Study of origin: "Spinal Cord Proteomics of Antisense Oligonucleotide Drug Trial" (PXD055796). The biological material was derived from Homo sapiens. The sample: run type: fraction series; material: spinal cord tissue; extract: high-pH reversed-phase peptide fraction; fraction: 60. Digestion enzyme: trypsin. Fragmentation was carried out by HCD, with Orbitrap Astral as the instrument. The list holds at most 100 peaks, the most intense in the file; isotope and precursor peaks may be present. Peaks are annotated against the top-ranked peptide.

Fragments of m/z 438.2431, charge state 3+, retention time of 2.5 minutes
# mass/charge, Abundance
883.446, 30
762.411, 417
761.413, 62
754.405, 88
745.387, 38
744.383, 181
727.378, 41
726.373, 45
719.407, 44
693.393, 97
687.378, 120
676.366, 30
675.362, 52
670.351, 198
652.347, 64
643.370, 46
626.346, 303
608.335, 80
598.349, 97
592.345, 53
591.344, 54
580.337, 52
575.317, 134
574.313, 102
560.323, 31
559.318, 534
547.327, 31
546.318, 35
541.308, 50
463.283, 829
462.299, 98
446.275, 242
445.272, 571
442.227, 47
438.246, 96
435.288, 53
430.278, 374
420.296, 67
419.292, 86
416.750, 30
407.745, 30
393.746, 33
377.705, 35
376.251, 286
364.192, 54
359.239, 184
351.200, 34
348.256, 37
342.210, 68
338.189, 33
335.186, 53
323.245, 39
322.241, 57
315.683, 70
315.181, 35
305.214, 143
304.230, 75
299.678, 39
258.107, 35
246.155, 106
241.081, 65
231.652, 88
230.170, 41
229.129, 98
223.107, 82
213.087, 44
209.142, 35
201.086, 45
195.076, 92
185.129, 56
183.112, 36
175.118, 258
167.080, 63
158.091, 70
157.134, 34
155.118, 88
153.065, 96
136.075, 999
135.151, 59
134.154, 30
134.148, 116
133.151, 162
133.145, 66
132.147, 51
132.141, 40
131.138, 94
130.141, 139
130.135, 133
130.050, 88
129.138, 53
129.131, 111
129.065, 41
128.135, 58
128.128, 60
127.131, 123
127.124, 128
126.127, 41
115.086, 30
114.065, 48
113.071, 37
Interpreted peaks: 175.118 (y1) | 246.155 (y2) | 359.239 (y3) | 430.278 (y4) | 559.318 (y5) | 687.378 (y6) | 376.251 (b1) | 463.283 (b2) | 626.346 (b3) | 754.405 (b4) | 883.446 (b5) | 158.091 (y1-NH3) | 229.129 (y2-NH3) | 342.210 (y3-NH3) | 541.308 (y5-H2O) | 670.351 (y6-NH3) | 335.186 (y6-H2O²⁺) | 445.272 (b2-H2O) | 608.335 (b3-H2O) | 348.256 (a1) | 435.288 (a2) | 598.349 (a3) | 438.246 (p³⁺) | 157.134 (internal AL-CO) | 185.129 (internal AL) | 201.086 (internal EA) | 258.107 (internal QE) | 442.227 (internal QEAL) | 136.075 (imm Y) | 305.214 (intact tag) | 126.127 (reporter) | 127.124 (reporter) | 127.131 (reporter) | 128.128 (reporter) | 128.135 (reporter) | 129.131 (reporter) | 129.138 (reporter) | 130.135 (reporter) | 130.141 (reporter) | 131.138 (reporter) | 132.141 (reporter) | 132.147 (reporter) | 133.145 (reporter) | 133.151 (reporter) | 134.148 (reporter) | 134.154 (reporter) | 135.151 (reporter) | 446.275 (b2-H2O isotope) | 560.323 (y5 isotope)
Proposed peptide: [TMTpro]-ASYQEALAR
Certainty: 99%
Modified residues: a TMTpro tag on the N-terminus | Calculated monoisotopic mass: 1311.7108 Da | Error: -2.5 ppm | Explained intensity: 70% | Cleavages seen: 8 of 8 | From protein: Glial fibrillary acidic protein (GFAP, P14136) | Residues: 322-330 | Measured neutral mass: 1311.707 Da | Order not fixed by the main ion series: none